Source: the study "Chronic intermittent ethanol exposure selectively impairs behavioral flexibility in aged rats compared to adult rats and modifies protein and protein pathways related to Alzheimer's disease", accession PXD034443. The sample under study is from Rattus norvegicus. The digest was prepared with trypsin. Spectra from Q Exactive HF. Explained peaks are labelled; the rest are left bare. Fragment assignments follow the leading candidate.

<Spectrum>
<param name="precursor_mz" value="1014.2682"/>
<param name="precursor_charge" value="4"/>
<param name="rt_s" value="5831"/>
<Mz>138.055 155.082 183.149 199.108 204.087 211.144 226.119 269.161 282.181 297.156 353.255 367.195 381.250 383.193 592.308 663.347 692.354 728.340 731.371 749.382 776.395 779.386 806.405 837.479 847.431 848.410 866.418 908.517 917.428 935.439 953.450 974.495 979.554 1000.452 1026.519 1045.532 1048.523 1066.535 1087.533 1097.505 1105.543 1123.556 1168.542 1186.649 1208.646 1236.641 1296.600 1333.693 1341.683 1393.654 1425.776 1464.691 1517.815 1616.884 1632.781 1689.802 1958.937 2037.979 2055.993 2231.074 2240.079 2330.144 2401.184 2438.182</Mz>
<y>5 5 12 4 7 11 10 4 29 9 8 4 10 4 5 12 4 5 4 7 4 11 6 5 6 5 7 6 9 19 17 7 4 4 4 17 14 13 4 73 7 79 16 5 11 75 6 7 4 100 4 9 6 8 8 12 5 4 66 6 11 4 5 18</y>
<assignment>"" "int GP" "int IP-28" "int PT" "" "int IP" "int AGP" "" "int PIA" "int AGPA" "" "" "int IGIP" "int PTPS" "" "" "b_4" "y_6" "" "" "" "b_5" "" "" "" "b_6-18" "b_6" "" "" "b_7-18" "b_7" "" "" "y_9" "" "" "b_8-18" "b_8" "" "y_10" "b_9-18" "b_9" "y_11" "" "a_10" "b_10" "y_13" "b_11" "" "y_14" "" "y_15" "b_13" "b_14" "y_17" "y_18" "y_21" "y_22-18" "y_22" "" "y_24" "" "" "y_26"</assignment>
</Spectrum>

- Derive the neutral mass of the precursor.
  Neutral mass = 4 × (m/z − 1.00728) = 4053.044 Da.

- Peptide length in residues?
  Peptide length = 40 residues.

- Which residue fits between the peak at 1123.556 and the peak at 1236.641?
  Delta = 113.085; match: leucine or isoleucine (L/I) (residue mass 113.084).

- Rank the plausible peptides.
  [+304.2071]-ENSGSSSIGIPIAVPTPSPPTAGPAAPGAAPGSQYGTMTR 0.99

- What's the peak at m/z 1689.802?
  Peak m/z 1689.802 -> y_18: the last 18 residues (GPAAPGAAPGSQYGTMTR), charge 1+.

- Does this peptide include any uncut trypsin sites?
  No missed sites.